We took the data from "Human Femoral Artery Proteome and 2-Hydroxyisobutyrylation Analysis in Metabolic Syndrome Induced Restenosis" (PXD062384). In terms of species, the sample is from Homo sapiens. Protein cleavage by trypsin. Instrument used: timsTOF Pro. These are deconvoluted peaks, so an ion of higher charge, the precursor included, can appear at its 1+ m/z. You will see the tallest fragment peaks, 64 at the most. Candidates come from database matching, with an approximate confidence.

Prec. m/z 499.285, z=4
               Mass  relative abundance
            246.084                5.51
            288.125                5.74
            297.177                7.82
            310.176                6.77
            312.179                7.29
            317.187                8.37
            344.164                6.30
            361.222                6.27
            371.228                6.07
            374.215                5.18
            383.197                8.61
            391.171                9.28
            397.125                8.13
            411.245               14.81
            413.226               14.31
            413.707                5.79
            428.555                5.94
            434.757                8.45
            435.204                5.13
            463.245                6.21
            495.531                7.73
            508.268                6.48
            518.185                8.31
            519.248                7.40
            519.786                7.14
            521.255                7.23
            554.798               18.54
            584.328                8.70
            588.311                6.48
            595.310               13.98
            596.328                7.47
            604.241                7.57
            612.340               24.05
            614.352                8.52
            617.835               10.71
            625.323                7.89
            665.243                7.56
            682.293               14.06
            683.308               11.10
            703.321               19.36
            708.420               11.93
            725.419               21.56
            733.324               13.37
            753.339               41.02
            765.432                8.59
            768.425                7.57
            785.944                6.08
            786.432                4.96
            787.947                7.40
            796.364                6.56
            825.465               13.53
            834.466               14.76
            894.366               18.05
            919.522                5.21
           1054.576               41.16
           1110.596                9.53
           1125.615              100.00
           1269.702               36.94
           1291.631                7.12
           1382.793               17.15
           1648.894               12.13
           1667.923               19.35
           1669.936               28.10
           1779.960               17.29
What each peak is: no assignments
What it could be: no confident match
Observed mass: 1993.111 Da